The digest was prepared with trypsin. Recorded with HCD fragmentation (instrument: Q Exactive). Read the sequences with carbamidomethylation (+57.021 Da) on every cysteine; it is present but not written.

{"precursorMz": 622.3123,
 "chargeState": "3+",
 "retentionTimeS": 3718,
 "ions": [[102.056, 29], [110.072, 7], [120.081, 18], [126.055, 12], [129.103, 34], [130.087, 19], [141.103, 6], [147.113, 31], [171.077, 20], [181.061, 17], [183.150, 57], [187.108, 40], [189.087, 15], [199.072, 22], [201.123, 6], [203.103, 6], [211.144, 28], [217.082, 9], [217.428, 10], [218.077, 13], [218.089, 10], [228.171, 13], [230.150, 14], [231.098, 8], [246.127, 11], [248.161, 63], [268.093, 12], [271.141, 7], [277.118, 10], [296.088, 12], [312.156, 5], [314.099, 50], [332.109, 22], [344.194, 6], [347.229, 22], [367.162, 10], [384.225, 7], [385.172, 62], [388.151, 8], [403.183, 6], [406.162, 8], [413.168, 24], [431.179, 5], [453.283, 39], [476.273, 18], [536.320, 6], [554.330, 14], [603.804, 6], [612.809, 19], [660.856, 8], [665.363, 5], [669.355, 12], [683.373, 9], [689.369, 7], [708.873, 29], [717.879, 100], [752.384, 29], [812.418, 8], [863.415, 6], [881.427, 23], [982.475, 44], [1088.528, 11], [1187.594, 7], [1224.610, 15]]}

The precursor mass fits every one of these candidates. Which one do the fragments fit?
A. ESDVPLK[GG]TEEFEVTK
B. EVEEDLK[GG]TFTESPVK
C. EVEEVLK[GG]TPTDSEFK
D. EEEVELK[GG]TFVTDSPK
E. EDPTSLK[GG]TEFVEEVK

A (ESDVPLK[GG]TEEFEVTK).

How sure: 99%
Matched peaks:
| m/z | ion |
|---|---|
| 147.113 | y1 |
| 248.161 | y2 |
| 347.229 | y3 |
| 476.273 | y4 |
| 752.384 | y6 |
| 881.427 | y7 |
| 982.475 | y8 |
| 1224.610 | y9 |
| 612.809 | y9++ |
| 669.355 | y10++ |
| 717.879 | y11++ |
| 217.082 | b2 |
| 332.109 | b3 |
| 431.179 | b4 |
| 129.103 | y1-H2O |
| 130.087 | y1-NH3 |
| 230.150 | y2-H2O |
| 863.415 | y7-H2O |
| 603.804 | y9-H2O++ |
| 708.873 | y11-H2O++ |
| 199.072 | b2-H2O |
| 314.099 | b3-H2O |
| 413.168 | b4-H2O |
| 102.056 | a1 |
| 189.087 | a2 |
| 403.183 | a4 |
| 183.150 | int. PL-CO |
| 201.123 | int. VT |
| 203.103 | int. TE-CO |
| 211.144 | int. PL |
| 231.098 | int. TE |
| 277.118 | int. EF |
| 312.156 | int. DVP |
| 344.194 | int. K[GG]T |
| 388.151 | int. EEF-H2O |
| 406.162 | int. EEF |
| 453.283 | int. PLK[GG] |
| 554.330 | int. PLK[GG]T |
| 683.373 | int. PLK[GG]TE |
| 812.418 | int. PLK[GG]TEE |
| 120.081 | immonium F |